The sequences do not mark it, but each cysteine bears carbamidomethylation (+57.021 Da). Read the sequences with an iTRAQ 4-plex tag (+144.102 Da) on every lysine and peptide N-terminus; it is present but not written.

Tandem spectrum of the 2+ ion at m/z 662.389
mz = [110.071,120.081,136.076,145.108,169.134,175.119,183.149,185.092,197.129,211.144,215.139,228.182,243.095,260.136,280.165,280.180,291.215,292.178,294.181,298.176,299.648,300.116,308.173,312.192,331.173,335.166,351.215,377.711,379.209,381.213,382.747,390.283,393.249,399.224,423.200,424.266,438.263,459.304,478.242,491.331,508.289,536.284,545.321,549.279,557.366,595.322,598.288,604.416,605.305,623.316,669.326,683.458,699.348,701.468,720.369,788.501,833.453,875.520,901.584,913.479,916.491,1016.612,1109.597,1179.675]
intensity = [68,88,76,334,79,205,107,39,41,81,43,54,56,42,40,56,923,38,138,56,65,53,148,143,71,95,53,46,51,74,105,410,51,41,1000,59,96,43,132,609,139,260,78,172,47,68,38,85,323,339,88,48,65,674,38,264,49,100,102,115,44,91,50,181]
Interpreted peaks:
136.076: Imm-Y
145.108: intact tag
183.149: int. PI-CO
185.092: int. SP
197.129: int. IT-H2O
211.144: int. PI
215.139: int. IT
280.165: int. LSP-H2O
280.180: a1
291.215: y1
294.181: int. PIT-H2O
298.176: int. LSP
308.173: b1
312.192: int. PIT
390.283: y2
399.224: int. SPIT
423.200: b2
491.331: y3
508.289: a3
536.284: b3
595.322: a4
604.416: y4
605.305: b4-H2O
623.316: b4
683.458: y5-H2O
701.468: y5
720.369: b5
788.501: y6
833.453: b6
901.584: y7
916.491: b7-H2O
1016.612: y8
Proposed peptide: YDLSPITVK (prob. 99%)
PTMs: only the fixed ones | Calculated monoisotopic mass: 1322.7689 Da | Bond coverage: 8 of 8 | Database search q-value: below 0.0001 | Protein: Endoplasmic reticulum-Golgi intermediate compartment protein 1 (Ergic1, Q9DC16) | Position in protein: 233-241 | Organism: Mus musculus | Order not fixed by the main ion series: none

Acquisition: This sample is of Mus musculus origin. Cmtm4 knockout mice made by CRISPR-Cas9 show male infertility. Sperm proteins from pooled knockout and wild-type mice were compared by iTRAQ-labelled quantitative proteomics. Conditions of this sample: material: sperm; itraq mix: Cmtm4 knockout and wild type. The peptides come from proteins digested with trypsin. Recorded on Q Exactive.